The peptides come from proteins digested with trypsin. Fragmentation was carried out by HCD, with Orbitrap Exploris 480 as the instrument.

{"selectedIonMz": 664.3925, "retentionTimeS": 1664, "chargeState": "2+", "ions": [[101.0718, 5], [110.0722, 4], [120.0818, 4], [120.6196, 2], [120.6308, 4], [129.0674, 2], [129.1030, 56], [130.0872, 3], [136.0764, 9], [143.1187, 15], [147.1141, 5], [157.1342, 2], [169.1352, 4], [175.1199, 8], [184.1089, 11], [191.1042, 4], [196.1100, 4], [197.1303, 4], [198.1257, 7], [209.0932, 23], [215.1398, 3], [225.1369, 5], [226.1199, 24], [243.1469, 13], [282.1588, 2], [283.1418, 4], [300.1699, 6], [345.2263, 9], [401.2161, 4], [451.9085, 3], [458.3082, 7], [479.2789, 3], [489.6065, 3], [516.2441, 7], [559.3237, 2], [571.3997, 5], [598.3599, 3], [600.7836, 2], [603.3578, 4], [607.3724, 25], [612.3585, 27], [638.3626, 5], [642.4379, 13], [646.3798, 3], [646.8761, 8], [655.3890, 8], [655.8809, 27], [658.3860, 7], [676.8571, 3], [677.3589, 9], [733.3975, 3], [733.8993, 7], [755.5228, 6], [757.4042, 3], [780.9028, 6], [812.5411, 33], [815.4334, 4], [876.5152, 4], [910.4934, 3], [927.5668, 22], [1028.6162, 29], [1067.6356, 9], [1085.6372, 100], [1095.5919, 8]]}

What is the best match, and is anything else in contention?
NKGTDGLALIGIR (secure, 99%)

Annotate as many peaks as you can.
y1 (175.1199), b2-H2O (225.1369), b2-NH3 (226.1199), b2 (243.1469), b3-H2O (282.1588), b3-NH3 (283.1418), b3 (300.1699), y3 (345.2263), b4 (401.2161), y4 (458.3082), b5 (516.2441), y5 (571.3997), y12-H2O++ (598.3599), y12++ (607.3724), y6 (642.4379), p-H2O++ (655.3890), p-NH3++ (655.8809), y7 (755.5228), y8 (812.5411), y9 (927.5668), y10 (1028.6162), y11-H2O (1067.6356), y11 (1085.6372)

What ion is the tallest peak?
Peak at m/z 1085.6372, assigned y11: the last 11 residues (GTDGLALIGIR), charge 1+.

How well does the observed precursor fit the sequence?
m/z (calc) = 664.3883; error = +6.4 ppm.

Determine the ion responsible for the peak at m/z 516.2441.
It is b5 at m/z 516.2441: the first 5 residues (NKGTD), charge 1+.